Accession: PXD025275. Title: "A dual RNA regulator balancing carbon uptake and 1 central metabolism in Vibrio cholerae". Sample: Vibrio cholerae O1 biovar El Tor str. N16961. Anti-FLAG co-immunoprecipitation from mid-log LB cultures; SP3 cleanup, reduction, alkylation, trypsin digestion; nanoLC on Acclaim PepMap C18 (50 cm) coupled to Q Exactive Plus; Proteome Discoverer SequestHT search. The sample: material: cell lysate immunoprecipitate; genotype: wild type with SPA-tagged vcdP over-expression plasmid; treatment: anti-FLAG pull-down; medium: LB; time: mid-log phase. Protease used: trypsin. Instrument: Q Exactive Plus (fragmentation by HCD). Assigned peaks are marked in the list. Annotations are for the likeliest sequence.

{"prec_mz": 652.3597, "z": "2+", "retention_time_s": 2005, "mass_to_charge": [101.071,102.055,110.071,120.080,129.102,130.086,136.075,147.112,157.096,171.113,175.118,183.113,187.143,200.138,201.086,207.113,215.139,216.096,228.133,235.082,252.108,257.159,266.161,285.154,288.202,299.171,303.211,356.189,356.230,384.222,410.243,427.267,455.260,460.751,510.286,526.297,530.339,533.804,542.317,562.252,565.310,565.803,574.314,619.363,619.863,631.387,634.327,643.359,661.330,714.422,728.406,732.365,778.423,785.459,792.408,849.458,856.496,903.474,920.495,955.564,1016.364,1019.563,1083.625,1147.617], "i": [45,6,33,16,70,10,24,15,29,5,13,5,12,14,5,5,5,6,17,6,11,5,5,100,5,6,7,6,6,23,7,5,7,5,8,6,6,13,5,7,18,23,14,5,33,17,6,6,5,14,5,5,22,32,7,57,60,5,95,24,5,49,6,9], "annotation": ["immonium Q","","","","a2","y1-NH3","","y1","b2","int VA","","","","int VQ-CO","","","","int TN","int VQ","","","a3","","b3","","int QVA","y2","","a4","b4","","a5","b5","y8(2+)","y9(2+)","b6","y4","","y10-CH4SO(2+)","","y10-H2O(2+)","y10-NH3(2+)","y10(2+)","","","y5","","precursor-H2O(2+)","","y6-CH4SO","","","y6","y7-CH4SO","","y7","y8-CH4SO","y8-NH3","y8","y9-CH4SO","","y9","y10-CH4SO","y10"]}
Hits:
- GVQVAAM[Oxidation]TNLRK | 0.99
Calculated mass: 1302.7078 Da; Cleavages seen: 9 of 11; Protein: Large ribosomal subunit protein uL10 (rplJ, Q9KV32); Taxon: Vibrio cholerae; Order taken from the database: G1-V2, N9-L10